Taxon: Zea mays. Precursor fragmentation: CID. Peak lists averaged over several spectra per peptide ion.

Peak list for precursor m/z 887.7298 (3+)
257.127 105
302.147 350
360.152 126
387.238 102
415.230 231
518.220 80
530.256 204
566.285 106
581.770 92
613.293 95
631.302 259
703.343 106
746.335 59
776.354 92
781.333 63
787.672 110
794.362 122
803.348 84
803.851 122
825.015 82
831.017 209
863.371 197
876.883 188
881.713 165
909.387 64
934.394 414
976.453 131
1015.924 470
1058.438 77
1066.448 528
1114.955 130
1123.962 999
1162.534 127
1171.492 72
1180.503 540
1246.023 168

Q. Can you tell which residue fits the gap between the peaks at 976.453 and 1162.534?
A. Peak-to-peak difference 186.081; matches tryptophan (W), residue mass 186.079.

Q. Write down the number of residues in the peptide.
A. Peptide length = 22 residues.

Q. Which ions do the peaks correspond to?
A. [(566.285, "y5"), (703.343, "y6"), (863.371, "y7"), (976.453, "y8"), (1162.534, "y9"), (581.770, "y9²⁺"), (803.348, "y13²⁺"), (876.883, "y14²⁺"), (934.394, "y15²⁺"), (1015.924, "y16²⁺"), (1066.448, "y17²⁺"), (1123.962, "y18²⁺"), (1180.503, "y19²⁺"), (1246.023, "y20²⁺"), (831.017, "y20³⁺"), (302.147, "b3"), (415.230, "b4"), (530.256, "b5"), (631.302, "b6"), (794.362, "b7"), (909.387, "b8"), (1171.492, "b10"), (1114.955, "y18-H2O²⁺"), (613.293, "b6-H2O"), (776.354, "b7-H2O"), (387.238, "a4"), (881.713, "precursor-H2O³⁺"), (360.152, "int MLD"), (803.851, "y13²⁺ isotope")]

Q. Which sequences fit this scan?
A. GLMLDTYDFDNDVWLC[Carbamidomethyl]HSFQGK (0.99)